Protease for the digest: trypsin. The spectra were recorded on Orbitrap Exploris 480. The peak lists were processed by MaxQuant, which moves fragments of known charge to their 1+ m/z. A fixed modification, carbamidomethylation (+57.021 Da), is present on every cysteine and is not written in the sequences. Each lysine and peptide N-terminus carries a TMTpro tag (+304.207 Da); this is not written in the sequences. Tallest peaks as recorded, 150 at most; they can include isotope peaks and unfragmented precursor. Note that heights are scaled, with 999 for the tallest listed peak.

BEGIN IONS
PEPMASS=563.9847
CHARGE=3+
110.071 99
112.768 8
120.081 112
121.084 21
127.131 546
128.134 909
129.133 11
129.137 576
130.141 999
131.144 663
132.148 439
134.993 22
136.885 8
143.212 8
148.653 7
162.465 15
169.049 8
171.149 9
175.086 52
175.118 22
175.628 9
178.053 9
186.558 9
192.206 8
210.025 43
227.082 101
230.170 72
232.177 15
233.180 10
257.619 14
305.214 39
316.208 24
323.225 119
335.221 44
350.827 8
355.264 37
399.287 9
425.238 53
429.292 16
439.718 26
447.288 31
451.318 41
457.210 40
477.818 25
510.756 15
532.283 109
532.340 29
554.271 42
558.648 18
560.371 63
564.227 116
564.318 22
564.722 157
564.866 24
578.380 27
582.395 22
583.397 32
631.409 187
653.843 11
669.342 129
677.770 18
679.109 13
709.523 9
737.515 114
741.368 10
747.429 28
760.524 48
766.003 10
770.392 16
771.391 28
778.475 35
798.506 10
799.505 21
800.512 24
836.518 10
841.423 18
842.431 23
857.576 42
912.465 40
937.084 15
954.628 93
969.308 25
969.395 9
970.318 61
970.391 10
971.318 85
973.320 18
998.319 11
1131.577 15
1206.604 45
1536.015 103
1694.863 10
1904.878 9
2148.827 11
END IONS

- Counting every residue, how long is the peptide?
  15 residues in total.

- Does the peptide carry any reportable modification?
  No.

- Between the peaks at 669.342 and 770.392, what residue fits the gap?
  Delta = 101.050; match: threonine (T) (residue mass 101.048).

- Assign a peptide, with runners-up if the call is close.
  AALAFAATHGGATAR - 99%

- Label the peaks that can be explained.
  110.071 (imm. H), 120.081 (imm. F), 121.084 (imm. F isotope), 127.131 (tag reporter), 128.134 (tag reporter), 129.133 (tag reporter), 129.137 (tag reporter), 130.141 (tag reporter), 131.144 (tag reporter), 132.148 (tag reporter), 175.118 (y1), 305.214 (intact tag), 447.288 (b2), 532.283 (y6), 560.371 (b3), 631.409 (b4), 669.342 (y7), 770.392 (y8), 778.475 (b5), 841.423 (y9), 912.465 (y10)

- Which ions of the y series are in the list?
  y1, y6, y7, y8, y9 and y10.

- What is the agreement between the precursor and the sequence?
  +2.4 ppm, based on a calculated m/z of 563.9834.

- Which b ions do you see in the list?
  b2, b3, b4 and b5.